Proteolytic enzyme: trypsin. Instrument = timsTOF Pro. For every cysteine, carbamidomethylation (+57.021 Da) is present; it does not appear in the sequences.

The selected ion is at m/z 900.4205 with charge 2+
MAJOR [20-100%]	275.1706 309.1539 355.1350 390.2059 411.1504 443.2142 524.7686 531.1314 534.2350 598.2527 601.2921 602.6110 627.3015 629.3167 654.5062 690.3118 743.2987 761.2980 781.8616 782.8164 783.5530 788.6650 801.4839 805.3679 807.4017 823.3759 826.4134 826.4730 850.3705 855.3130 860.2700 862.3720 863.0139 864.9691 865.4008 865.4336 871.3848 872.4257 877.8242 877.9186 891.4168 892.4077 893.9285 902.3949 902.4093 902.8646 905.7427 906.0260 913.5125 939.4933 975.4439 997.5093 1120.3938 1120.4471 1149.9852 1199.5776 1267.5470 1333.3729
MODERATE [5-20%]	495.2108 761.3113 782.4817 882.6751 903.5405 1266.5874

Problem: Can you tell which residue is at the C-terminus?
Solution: Lysine, symbol K.

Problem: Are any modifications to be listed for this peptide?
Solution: The answer is no.

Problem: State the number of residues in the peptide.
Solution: The peptide has 14 residues.

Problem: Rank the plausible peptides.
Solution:
- KYEIQYLTCPNDQK	very strong, 99%

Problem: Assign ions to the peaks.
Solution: 275.1706 y2 | 390.2059 y3 | 601.2921 y5 | 761.3113 y6 | 807.4017 b6-H2O | 862.3720 y7 | 891.4168 precursor-H2O^2 | 975.4439 y8 | 1199.5776 b9 | 1266.5874 y10

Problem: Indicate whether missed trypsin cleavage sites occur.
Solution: Yes, 1: after K1.

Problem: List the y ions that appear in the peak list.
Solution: y2, y3, y5, y6, y7, y8 and y10.

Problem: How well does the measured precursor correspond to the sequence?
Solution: Calculated m/z 900.4353 implies an error of -16.4 ppm.

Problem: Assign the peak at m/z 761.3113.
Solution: What appears at m/z 761.3113 is y6, namely the last 6 residues (CPNDQK), charge 1+.